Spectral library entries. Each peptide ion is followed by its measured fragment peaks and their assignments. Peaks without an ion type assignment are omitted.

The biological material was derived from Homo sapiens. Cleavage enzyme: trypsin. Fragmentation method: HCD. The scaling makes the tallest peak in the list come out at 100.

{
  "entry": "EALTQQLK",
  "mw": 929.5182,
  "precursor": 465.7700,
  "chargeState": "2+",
  "peaks": [[129.102,34.1,"y1-H2O"],[130.087,28.5,"y1-NH3"],[147.113,44.3,"y1"],[173.092,18.7,"a2"],[183.077,14.8,"b2-H2O"],[201.087,18.5,"b2"],[260.197,8.5,"y2"],[296.161,15.8,"b3-H2O"],[370.243,7.4,"y3-H2O"],[371.230,17.3,"y3-NH3"],[388.256,20.7,"y3"],[397.210,26.6,"b4-H2O"],[498.305,15.8,"y4-H2O"],[499.288,30.4,"y4-NH3"],[516.316,38.2,"y4"],[617.362,100.0,"y5"],[730.450,27.7,"y6"]]
}
How sure: strong

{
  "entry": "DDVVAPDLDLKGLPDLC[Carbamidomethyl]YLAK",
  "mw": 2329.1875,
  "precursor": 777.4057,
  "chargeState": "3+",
  "peaks": [[129.102,12.8,"y1-H2O"],[130.086,5.5,"y1-NH3"],[136.075,9.8,"immonium Y"],[147.112,7.3,"y1"],[171.113,5.2,"int. VA"],[171.149,7.9,"int. VV-CO"],[199.144,8.2,"int. VV"],[201.123,8.0,"y2-NH3"],[203.066,13.9,"a2"],[213.087,10.8,"int. PD"],[215.102,5.3,"int. DV"],[218.149,12.9,"y2"],[229.118,6.2,"int. DL"],[231.061,48.2,"b2"],[284.123,7.0,"int. APD"],[302.134,23.8,"a3"],[326.170,8.7,"int. PDL"],[330.129,100.0,"b3"],[331.233,5.7,"y3"],[429.197,27.1,"b4"],[441.197,22.6,"int. PDLD"],[500.236,8.4,"b5"],[554.281,9.0,"int. PDLDL"],[682.376,9.3,"int. PDLDLK"],[767.411,8.7,"y6"],[809.944,8.6,"y14++"],[915.985,54.7,"y16++"],[951.503,43.2,"y17++"],[979.490,37.0,"y8"],[1001.037,27.8,"y18++"],[1149.594,27.3,"y10"],[1277.691,9.9,"y11"]]
}
How sure: very strong